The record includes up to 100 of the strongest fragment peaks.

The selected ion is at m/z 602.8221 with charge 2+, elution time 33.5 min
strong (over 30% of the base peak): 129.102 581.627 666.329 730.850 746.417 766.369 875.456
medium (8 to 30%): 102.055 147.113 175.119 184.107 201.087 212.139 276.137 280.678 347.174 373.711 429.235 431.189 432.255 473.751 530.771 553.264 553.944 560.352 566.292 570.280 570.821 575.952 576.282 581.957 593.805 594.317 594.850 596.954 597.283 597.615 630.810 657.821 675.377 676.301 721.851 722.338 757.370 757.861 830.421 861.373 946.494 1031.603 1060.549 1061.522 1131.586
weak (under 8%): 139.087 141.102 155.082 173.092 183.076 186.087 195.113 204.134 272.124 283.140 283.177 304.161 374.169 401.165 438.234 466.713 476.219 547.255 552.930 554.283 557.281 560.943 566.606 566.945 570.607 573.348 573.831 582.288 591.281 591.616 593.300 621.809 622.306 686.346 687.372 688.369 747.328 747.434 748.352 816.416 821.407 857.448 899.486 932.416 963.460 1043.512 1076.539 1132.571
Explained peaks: 147.11 (y1 +K); 204.13 (y2 +G); 687.37 (y7); 816.42 (y8 +E); 963.46 (y9 +M(+15.99)); 1076.54 (y10 +L); 688.37 (b6); 129.10 (y1-H2O); 570.82 (p-CH4SO^2+); 102.06 (imm E)
Sequence: KLM(+15.99)EAVANQGK
Conf.: 90%
Mods: oxidation on M3 | Formula: C50H89N15O17S | Intensity explained: 12% | Bond coverage: 7 of 10 | Measured neutral mass: 1203.630 Da

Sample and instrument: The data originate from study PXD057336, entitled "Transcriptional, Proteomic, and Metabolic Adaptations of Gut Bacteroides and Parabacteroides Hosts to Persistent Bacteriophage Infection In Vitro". Digestion was done with trypsin. The peptide ions were fragmented by HCD; the mass spectrometer was Orbitrap Exploris 480.